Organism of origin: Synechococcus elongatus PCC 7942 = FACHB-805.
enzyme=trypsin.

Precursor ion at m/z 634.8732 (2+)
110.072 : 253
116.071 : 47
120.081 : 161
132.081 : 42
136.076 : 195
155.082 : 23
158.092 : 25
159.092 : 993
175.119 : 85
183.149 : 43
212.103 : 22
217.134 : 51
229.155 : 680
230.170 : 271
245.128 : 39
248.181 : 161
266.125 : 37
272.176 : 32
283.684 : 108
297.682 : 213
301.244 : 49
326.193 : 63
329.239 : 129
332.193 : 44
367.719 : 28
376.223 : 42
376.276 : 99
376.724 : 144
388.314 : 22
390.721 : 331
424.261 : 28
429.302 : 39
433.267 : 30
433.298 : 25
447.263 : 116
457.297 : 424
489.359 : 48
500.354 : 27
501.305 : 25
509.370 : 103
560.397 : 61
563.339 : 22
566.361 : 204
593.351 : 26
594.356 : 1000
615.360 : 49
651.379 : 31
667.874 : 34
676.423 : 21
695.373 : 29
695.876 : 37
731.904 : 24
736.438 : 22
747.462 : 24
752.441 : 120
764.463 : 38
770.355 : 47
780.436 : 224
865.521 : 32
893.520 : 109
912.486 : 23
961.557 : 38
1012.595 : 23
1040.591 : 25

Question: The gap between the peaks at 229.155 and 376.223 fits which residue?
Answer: That is a gap of 147.068, so it matches phenylalanine (F) (residue mass 147.068).

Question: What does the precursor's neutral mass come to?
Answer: 1267.732 Da [(m/z − 1.00728) × 2].

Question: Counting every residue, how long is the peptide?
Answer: The peptide has 8 residues.

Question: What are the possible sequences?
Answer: [TMT6plex]-VQHWLFPI
How sure: 99%

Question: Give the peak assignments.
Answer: 229.155 = y2 +PI, 376.223 = y3 +F, 329.239 = b1 +[TMT6plex]-V, 457.297 = b2 +Q, 594.356 = b3 +H, 780.436 = b4 +W, 390.721 = b4^2, 893.520 = b5 +L, 447.263 = b5^2, 1040.591 = b6 +F, 301.244 = a1, 429.302 = a2, 566.361 = a3, 752.441 = a4, 865.521 = a5, 1012.595 = a6, 217.134 = internal FP-CO, 245.128 = internal FP, 266.125 = internal QH, 110.072 = imm. H, 120.081 = imm. F, 159.092 = imm. W, 230.170 = intact tag

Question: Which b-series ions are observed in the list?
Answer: b1, b2, b3, b4, b5 and b6.

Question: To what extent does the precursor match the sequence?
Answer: Calculated m/z: 634.8713; error: +3.0 ppm.